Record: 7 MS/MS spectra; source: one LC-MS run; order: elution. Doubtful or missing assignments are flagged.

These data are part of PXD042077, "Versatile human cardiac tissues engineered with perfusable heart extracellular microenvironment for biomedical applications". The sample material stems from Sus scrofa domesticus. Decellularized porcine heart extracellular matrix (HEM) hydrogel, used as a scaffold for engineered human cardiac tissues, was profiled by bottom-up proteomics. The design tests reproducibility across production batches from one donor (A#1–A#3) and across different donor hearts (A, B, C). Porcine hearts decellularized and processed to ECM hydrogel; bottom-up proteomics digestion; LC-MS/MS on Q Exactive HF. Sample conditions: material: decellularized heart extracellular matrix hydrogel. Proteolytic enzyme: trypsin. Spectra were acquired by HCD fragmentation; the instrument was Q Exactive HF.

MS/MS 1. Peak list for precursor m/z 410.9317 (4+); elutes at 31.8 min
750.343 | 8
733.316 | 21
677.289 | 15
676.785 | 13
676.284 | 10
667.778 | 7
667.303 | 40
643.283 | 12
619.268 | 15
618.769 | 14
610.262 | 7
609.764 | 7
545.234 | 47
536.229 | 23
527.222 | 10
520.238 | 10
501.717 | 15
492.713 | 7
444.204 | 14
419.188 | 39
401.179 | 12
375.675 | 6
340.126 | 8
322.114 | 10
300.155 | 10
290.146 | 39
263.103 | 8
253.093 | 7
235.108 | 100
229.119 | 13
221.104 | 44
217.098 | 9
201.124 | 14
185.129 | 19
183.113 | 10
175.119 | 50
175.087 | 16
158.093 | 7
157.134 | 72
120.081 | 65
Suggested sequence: ALDFSDH[+57.0215]MFTEDR (weak, 45%); alternatively [+57.0215]-ALDFSDHMFTEDR (very weak, 15%); alternatively ALDFSDHM[+57.0215]FTEDR (very weak, 10%)
Same sequence; the site is what is uncertain.
Annotation for the first candidate: 175.119: y1+; 290.146: y2+; 419.188: y3+; 520.238: y4+; 667.303: y5+; 185.129: b2+; 300.155: b3+; 676.284: b11++; 158.093: y1-NH3+; 401.179: y3-H2O+; 157.134: a2+; 201.124: int LD-CO; 217.098: int FS-H2O; 229.119: int LD; 235.108: int FS; 263.103: int DF; 120.081: imm F; 676.785: b11++ iso1; 677.289: b11++ iso2

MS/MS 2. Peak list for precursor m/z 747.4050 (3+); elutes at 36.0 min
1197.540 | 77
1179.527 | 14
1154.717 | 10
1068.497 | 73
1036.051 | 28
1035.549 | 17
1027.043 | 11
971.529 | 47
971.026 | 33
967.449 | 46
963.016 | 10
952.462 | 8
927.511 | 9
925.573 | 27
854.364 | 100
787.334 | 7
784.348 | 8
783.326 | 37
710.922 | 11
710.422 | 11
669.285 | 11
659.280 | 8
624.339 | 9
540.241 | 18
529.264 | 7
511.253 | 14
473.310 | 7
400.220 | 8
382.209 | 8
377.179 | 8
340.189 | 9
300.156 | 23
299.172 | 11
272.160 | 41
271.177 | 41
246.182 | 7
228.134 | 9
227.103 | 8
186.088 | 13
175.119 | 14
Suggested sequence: [+57.0215]-IESSFAEHQTKPEILNLVK (weak, 40%)
Annotation: 246.182: y2+; 473.310: y4+; 925.573: y8+; 1154.717: y10+; 710.422: y12++; 927.511: y16++; 971.026: y17++; 1035.549: y18++; 300.156: b2+; 1027.043: y18-NH3++; 272.160: a2+; 340.189: int PEI; 710.922: y12++ iso1; 971.529: y17++ iso1; 1036.051: y18++ iso1

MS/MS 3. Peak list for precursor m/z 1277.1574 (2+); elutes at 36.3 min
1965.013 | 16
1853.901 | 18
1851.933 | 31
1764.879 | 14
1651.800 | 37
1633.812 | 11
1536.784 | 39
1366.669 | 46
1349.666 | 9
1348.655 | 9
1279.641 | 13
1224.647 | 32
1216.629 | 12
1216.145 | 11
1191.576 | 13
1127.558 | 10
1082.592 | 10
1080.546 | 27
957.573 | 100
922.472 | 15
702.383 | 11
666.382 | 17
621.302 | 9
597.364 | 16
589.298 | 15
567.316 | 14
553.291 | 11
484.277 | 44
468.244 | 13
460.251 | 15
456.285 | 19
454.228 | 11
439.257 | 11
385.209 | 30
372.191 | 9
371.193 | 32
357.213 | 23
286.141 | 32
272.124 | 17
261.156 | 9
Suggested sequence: IGDVVLSIDGISAQGMTH[+57.0215]LEAQNK (very weak, 20%); alternatively IGDVVLSIDGISAQGM[+57.0215]THLEAQNK (very weak, 15%)
Same sequence; the site is what is uncertain.
Annotation for the first candidate: 261.156: y2+; 460.251: y4+; 589.298: y5+; 702.383: y6+; 286.141: b3+; 385.209: b4+; 484.277: b5+; 597.364: b6+; 1851.933: b18+; 1965.013: b19+; 372.191: y3-NH3+; 1366.669: y12-H2O+; 666.382: b7-H2O+; 357.213: a4+; 456.285: a5+; 272.124: int GDV; 371.193: int GDVV

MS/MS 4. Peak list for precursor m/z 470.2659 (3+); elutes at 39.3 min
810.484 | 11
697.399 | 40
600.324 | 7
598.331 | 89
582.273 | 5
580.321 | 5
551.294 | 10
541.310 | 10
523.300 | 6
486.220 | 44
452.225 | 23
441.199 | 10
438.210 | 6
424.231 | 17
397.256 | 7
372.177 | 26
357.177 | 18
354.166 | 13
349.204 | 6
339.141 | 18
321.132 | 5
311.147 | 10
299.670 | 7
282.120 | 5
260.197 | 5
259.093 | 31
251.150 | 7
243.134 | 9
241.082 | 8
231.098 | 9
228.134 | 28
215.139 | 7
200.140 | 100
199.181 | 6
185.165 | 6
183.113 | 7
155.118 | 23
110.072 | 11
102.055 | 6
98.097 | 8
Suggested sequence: [+57.0215]-GLEELLVGGSHLK (moderate, 75%)
Annotation: 260.197: y2+; 397.256: y3+; 541.310: y5+; 598.331: y6+; 299.670: y6++; 697.399: y7+; 349.204: y7++; 810.484: y8+; 228.134: b2+; 357.177: b3+; 486.220: b4+; 523.300: y5-H2O+; 580.321: y6-H2O+; 200.140: a2+; 215.139: int LE-CO; 231.098: int EE-CO; 241.082: int EE-H2O; 243.134: int LE; 251.150: int HL; 259.093: int EE; 282.120: int GSH; 339.141: int GGSH; 354.166: int LEE-H2O; 372.177: int LEE; 102.055: imm E; 110.072: imm H

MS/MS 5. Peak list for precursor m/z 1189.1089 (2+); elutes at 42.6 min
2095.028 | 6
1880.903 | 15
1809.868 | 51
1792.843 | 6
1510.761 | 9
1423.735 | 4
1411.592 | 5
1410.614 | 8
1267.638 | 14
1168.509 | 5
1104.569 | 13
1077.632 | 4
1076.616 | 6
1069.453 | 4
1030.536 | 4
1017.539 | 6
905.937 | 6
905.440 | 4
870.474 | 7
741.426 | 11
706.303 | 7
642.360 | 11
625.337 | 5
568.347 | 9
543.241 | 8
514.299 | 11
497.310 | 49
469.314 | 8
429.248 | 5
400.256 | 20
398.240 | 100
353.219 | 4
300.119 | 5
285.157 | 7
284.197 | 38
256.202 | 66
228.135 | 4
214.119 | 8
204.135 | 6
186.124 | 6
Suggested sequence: [+57.0215]-IINVAPSDSGVYSFEVQNPVGK (moderate, 75%)
Annotation: 204.135: y2+; 400.256: y4+; 514.299: y5+; 642.360: y6+; 741.426: y7+; 870.474: y8+; 1017.539: y9+; 1104.569: y10+; 1267.638: y11+; 1423.735: y13+; 1510.761: y14+; 1809.868: y17+; 905.440: y17++; 1880.903: y18+; 284.197: b2+; 398.240: b3+; 497.310: b4+; 568.347: b5+; 186.124: y2-H2O+; 625.337: y6-NH3+; 1792.843: y17-NH3+; 256.202: a2+; 469.314: a4+; 214.119: int NV; 228.135: int IN; 285.157: int NVA; 300.119: int PSD; 543.241: int PSDSGV; 905.937: y17++ iso1

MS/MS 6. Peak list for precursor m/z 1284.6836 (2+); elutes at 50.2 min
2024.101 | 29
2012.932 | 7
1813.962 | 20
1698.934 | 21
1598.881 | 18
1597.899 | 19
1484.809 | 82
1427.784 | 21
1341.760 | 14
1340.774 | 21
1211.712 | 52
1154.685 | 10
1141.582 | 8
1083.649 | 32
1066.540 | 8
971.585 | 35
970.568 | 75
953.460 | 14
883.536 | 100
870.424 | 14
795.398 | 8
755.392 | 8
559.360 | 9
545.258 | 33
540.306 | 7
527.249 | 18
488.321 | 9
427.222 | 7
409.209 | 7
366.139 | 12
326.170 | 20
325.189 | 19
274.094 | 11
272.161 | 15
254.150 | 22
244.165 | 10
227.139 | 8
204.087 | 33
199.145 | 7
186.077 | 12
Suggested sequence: [+57.0215]-LTASDPLDTLGSEGALSPGGLASLLR (moderate, 70%)
Annotation: 488.321: y4+; 559.360: y5+; 883.536: y9+; 970.568: y10+; 1083.649: y11+; 1154.685: y12+; 1211.712: y13+; 1340.774: y14+; 1427.784: y15+; 1484.809: y16+; 1597.899: y17+; 1698.934: y18+; 1813.962: y19+; 2024.101: y21+; 272.161: b2+; 545.258: b5+; 755.392: b7+; 870.424: b8+; 1141.582: b11+; 254.150: b2-H2O+; 325.189: b3-H2O+; 527.249: b5-H2O+; 953.460: b9-H2O+; 1066.540: b10-H2O+; 244.165: a2+; 326.170: int DPL; 427.222: int PLDT; 540.306: int PLDTL

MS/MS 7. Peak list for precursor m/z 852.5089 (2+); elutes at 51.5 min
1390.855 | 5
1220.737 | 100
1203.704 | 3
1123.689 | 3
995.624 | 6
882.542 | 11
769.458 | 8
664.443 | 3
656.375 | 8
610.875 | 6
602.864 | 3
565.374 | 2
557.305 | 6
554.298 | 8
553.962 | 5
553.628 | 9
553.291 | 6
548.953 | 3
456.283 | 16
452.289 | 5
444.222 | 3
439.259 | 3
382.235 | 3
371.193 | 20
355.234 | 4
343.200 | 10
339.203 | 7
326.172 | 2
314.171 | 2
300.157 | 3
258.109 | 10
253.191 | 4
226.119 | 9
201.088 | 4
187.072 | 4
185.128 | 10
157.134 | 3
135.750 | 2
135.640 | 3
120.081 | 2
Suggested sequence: IAEGIPQLLIVLTAD[-18.0106]R (moderate, 65%); alternatively IAEGIPQLLIVLT[-18.0106]ADR (very weak, 20%)
Same sequence; the site is what is uncertain.
Annotation for the first candidate: 444.222: y4+; 557.305: y5+; 656.375: y6+; 769.458: y7+; 882.542: y8+; 995.624: y9+; 1123.689: y10+; 1220.737: y11+; 610.875: y11++; 1390.855: y13+; 185.128: b2+; 314.171: b3+; 371.193: b4+; 1203.704: y11-NH3+; 157.134: a2+; 343.200: a4+; 187.072: int EG; 201.088: int AE; 226.119: int PQ; 258.109: int AEG; 300.157: int EGI; 339.203: int IPQ; 355.234: int QLL; 452.289: int IPQL; 565.374: int PQLLI; 664.443: int PQLLIV